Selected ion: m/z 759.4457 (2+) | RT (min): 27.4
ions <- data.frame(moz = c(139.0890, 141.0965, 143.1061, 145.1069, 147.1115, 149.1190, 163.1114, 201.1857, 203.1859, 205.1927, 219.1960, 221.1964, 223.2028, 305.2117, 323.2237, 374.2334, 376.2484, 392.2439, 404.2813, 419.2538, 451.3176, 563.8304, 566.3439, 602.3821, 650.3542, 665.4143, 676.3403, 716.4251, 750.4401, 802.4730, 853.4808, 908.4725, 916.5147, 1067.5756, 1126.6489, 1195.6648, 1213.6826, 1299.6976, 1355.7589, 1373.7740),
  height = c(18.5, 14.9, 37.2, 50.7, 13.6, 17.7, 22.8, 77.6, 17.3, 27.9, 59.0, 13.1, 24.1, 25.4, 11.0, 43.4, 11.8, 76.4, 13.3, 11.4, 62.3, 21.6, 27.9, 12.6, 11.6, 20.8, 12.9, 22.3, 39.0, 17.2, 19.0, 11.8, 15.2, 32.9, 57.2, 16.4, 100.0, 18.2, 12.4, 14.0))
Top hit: [+304.2054]-SPINHVDK[+304.2054] (confident, 99%)
Formula: C53[13C]14H112N18[15N]2O19
Calculated mass: 1516.8823 Da
Backbone bonds with an ion: 6 of 7
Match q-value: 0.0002
Observed mass: 1516.877 Da
Ions assigned:
m/z 305.2117: whole tag
m/z 392.2439: b(1)
m/z 451.3176: y(1)
m/z 563.8304: y(7)^2
m/z 566.3439: y(2)
m/z 602.3821: b(3)
m/z 665.4143: y(3)
m/z 676.3403: int(PINHVD)
m/z 716.4251: b(4)
m/z 750.4401: parent-H2O^2
m/z 802.4730: y(4)
m/z 853.4808: b(5)
m/z 916.5147: y(5)
m/z 1067.5756: b(7)
m/z 1126.6489: y(7)

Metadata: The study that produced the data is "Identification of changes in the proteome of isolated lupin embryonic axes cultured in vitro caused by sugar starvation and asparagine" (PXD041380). The study covers Lupinus albus and Lupinus mutabilis. Conditions of this sample: material: embryonic axes; time: 96 h in vitro culture; medium: Heller medium. Digested with trypsin. Acquisition was done on Q Exactive.